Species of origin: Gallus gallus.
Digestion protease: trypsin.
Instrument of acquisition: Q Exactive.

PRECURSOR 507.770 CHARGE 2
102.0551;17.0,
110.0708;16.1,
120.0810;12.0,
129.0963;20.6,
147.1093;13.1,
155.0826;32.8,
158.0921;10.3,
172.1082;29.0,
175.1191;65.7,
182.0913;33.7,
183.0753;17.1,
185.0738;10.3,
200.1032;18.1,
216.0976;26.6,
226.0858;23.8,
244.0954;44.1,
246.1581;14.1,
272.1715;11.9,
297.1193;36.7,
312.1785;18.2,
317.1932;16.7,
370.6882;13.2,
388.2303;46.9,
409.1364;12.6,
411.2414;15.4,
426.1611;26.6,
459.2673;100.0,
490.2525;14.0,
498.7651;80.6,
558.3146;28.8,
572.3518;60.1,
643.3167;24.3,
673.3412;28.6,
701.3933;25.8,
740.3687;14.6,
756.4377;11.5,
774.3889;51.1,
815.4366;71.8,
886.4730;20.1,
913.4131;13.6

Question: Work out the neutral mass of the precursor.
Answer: In daltons, 1013.525, from (m/z − 1.00728) × 2.

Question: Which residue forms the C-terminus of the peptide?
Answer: Residue: arginine (R).

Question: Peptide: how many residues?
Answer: Number of residues: 10.

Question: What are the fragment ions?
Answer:
m/z 175.12: y1 +R
m/z 246.16: y2 +A
m/z 317.19: y3 +A
m/z 388.23: y4 +A
m/z 459.27: y5 +A
m/z 572.35: y6 +L
m/z 701.39: y7 +E
m/z 815.44: y8 +N
m/z 886.47: y9 +A
m/z 200.10: b2 +QA
m/z 158.09: y1-NH3
m/z 182.09: b2-H2O
m/z 183.08: b2-NH3
m/z 297.12: b3-NH3
m/z 426.16: b4-NH3
m/z 172.11: a2
m/z 498.77: precursor-H2O^2
m/z 102.06: immonium E

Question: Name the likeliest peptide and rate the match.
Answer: QANELAAAAR
P(correct): 99%

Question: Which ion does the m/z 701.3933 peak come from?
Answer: mz=701.3933; ion=y7; description=the last 7 residues (ELAAAAR), charge 1+

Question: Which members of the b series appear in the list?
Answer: b2.

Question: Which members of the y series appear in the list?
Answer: y1, y2, y3, y4, y5, y6, y7, y8 and y9.

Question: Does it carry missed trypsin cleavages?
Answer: Count: 0.